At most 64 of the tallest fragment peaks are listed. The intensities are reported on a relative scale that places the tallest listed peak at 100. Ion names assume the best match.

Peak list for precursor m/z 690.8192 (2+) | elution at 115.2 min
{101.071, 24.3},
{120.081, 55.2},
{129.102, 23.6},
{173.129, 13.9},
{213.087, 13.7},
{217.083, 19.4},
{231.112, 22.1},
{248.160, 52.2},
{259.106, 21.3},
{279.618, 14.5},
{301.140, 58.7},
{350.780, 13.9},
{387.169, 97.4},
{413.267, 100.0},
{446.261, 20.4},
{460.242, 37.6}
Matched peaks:
| m/z | ion |
|---|---|
| 248.160 | y2 +TK |
| 460.242 | y4 +PD |
| 259.106 | b2 +(pyro)-QF |
| 387.169 | b3 +Q |
| 129.102 | y1-H2O |
| 231.112 | a2 |
| 213.087 | internal PD |
| 217.083 | internal DT |
| 101.071 | imm(Q) |
| 120.081 | imm(F) |
Candidates:
- (pyro)-QFQLYEEPDTK, 0.90
Mods: cyclisation to pyroglutamate on the N-terminus
Molecular formula: C63H89N13O22
Calculated monoisotopic mass: 1379.6245 Da
Mass error: -0.5 ppm
Bonds covered: 4 of 10
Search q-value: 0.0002
Taxon: Homo sapiens
Observed mass: 1379.624 Da
Order not fixed by the main ion series: Q1-F2, L4-E7, P8-D9, T10-K11

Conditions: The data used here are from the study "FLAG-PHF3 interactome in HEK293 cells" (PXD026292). Sampled organism(s): Homo sapiens. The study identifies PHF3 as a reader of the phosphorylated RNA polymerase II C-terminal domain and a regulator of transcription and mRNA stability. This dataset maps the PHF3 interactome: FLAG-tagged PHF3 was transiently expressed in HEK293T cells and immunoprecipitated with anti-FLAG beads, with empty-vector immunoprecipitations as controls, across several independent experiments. Peptides were generated by digestion with trypsin. Fragmentation was carried out by HCD, with Q Exactive as the instrument.